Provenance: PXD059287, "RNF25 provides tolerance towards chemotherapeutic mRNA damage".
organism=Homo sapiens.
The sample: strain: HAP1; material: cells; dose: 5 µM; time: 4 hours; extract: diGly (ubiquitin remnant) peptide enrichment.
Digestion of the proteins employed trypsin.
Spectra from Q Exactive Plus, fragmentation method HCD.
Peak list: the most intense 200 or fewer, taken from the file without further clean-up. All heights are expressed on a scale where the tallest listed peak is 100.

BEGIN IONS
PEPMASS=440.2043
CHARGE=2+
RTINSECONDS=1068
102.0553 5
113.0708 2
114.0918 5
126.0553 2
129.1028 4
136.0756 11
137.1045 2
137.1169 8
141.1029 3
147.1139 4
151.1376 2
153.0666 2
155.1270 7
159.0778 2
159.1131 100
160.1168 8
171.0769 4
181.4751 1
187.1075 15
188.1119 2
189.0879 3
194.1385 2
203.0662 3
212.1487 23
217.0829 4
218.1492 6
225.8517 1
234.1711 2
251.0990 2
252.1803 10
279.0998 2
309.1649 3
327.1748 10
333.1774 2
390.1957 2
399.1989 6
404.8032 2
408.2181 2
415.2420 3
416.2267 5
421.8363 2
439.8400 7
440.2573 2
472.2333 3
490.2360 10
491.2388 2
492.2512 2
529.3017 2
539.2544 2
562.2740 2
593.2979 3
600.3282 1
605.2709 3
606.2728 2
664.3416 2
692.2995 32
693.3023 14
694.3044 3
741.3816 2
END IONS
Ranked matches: {"ESTM(ox)YPK(+8)": 0.85}
Mods: oxidation on M4 and a heavy SILAC label on K7; Monoisotopic mass: 878.3935 Da; Cleavages seen: 5 of 6; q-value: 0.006; Species: Homo sapiens; Residues the ladder does not order: E1-S2
Labelled peaks: 155.1270 (y1); 252.1803 (y2); 415.2420 (y3); 562.2740 (y4); 217.0829 (b2); 137.1169 (y1-H2O); 234.1711 (y2-H2O); 102.0553 (a1); 189.0879 (a2); 136.0756 (imm(Y))